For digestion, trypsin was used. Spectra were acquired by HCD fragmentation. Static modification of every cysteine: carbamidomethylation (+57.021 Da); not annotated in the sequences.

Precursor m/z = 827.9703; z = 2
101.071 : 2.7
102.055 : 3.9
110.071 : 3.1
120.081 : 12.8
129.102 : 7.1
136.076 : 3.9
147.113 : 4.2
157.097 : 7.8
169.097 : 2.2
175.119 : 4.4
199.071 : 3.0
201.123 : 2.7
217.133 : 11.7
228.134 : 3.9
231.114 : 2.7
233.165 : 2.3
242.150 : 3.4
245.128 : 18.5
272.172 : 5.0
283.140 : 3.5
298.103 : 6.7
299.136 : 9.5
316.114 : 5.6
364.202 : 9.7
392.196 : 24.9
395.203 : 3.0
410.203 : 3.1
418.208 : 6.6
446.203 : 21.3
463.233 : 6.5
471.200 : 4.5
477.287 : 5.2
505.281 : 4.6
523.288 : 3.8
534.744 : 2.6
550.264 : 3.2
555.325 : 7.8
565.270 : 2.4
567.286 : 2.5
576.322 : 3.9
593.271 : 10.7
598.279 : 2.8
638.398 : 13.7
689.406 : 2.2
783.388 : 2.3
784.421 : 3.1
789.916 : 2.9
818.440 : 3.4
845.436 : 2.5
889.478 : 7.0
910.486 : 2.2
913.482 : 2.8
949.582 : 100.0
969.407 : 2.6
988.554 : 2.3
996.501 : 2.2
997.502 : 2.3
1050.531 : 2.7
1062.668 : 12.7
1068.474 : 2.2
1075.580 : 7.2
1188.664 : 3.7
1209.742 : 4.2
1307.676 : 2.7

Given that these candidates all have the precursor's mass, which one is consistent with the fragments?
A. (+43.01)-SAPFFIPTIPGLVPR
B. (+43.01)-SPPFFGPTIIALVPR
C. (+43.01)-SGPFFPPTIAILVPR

(+43.01)-SAPFFIPTIPGLVPR (A).

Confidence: 0.99
Peak annotations:
y9: 949.582
PFF internal: 392.196
b4: 446.203
PF internal: 245.128
y6: 638.398
Imm-F: 120.081
y10: 1062.668
PF-CO internal: 217.133
b5: 593.271
b3: 299.136
a4: 418.208
APFF internal: 463.233
y2: 272.172
PFFI internal: 505.281
y1: 175.119
y11: 1209.742
AP internal: 169.097